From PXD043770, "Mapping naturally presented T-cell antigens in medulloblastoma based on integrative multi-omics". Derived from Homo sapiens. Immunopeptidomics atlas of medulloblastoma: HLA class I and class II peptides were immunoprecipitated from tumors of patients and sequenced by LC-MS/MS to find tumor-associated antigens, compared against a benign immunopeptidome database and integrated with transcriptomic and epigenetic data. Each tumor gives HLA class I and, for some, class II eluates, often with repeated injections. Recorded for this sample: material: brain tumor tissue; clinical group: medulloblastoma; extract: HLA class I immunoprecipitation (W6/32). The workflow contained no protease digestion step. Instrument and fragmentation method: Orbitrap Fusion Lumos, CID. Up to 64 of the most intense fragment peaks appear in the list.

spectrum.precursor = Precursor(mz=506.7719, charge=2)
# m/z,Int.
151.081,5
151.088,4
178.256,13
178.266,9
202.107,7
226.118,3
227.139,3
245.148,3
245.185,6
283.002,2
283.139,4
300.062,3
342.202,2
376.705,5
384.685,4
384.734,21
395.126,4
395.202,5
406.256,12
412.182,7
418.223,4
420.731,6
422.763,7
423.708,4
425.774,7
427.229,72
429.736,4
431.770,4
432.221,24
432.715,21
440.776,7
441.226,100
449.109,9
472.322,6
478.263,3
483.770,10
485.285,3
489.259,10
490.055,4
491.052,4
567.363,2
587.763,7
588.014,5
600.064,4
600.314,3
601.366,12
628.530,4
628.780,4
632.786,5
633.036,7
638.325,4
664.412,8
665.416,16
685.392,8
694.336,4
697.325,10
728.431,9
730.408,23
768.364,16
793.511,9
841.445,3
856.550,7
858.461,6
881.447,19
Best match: GPQEERALL
Certainty: 0.90
Also possible: none
Chemical formula: C43H73N13O15
Theoretical neutral mass: 1011.5349 Da
Error: -5.6 ppm
Matched intensity: 44%
Cleavages seen: 8 of 8
Protein match: Rab-interacting lysosomal protein (RILP, Q96NA2)
Protein positions: 105-113
Organism: Homo sapiens
Measured neutral mass: 1011.529 Da
Order not shown by the fragments: none
Peak identities:
* 245.185 = y2
* 472.322 = y4
* 601.366 = y5
* 730.408 = y6
* 858.461 = y7
* 429.736 = y7^2
* 478.263 = y8^2
* 283.139 = b3
* 412.182 = b4
* 697.325 = b6
* 768.364 = b7
* 384.685 = b7^2
* 881.447 = b8
* 441.226 = b8^2
* 841.445 = y7-NH3
* 420.731 = y7-H2O^2
* 432.221 = b8-H2O^2
* 432.715 = b8-NH3^2
* 226.118 = int(PQ)